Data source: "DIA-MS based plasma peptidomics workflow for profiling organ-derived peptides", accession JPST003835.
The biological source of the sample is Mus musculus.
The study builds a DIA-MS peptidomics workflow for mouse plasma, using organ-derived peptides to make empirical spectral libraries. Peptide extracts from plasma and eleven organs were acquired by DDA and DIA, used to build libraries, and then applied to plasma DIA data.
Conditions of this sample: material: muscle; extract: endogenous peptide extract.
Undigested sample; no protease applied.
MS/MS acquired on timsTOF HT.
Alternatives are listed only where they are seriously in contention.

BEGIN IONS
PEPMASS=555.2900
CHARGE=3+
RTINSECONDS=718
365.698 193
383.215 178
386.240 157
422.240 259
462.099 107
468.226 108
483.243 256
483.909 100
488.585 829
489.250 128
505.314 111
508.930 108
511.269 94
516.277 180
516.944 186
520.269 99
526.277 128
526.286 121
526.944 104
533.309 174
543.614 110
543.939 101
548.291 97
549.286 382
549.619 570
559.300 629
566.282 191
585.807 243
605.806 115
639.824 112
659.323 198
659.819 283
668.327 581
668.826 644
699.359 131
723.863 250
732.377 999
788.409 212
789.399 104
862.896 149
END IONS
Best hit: SLKGFSQQTQHKGFA
Confidence: 99%
Mods: none
Chemical formula: C74H114N22O22
Theoretical neutral mass: 1662.8478 Da
Backbone bonds with an ion: 8 of 14
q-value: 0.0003
Observed mass: 1662.848 Da
Stretches of unproven order: S6-Q8, T9-Q10, K12-A15
Interpreted peaks: 365.698: b7-H2O 2+; 386.240: b4; 422.240: y4; 488.585: y13 3+; 505.314: a5; 516.277: b5-NH3; 526.277: y14 3+; 533.309: b5; 549.286: precursor-H2O 3+; 549.619: precursor-NH3 3+; 559.300: y5; 566.282: y10 2+; 659.323: y12-H2O 2+; 659.819: y12-NH3 2+; 668.327: y12 2+; 668.826: y12 2+ isotope; 723.863: y13-NH3 2+; 732.377: y13 2+; 788.409: y7